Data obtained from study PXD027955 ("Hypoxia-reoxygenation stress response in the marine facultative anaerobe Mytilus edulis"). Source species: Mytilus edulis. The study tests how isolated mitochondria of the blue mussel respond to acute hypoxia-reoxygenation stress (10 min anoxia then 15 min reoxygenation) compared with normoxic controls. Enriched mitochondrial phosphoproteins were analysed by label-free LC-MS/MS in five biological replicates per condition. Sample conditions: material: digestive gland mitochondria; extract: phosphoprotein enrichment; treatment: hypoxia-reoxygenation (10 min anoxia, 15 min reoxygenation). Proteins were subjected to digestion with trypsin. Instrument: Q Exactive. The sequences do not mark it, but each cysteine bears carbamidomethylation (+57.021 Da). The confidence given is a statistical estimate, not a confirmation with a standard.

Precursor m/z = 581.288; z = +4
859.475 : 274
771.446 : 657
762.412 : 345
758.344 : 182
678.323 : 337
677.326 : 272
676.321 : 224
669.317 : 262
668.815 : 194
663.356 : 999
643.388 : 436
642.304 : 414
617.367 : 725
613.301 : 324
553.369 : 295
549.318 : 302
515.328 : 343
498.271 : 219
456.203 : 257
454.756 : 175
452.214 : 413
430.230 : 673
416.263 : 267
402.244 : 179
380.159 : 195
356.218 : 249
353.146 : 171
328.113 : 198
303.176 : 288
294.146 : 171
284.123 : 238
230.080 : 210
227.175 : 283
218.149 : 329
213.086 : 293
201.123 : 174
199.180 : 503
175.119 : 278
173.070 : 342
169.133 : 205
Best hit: IIEVNGENVEDDSHQQVIQR (high)
Mods: none | Cleavages seen: 12 of 19 | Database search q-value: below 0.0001 | Protein match: SLC9A3R1 (MEDL_3036, A0A8S3PUB7) | Position in protein: 383-402 | Organism: Mytilus edulis | Observed mass: 2321.123 Da | Order not fixed by the main ion series: V4-V9
Matched peaks: 175.119: y1, 199.180: a2, 227.175: b2, 303.176: y2, 356.218: b3, 416.263: y3, 452.214: y11+++, 454.756: y7++, 498.271: y8++, 515.328: y4, 613.301: y10++, 643.388: y5, 668.815: y11-H2O++, 669.317: y11-NH3++, 771.446: y6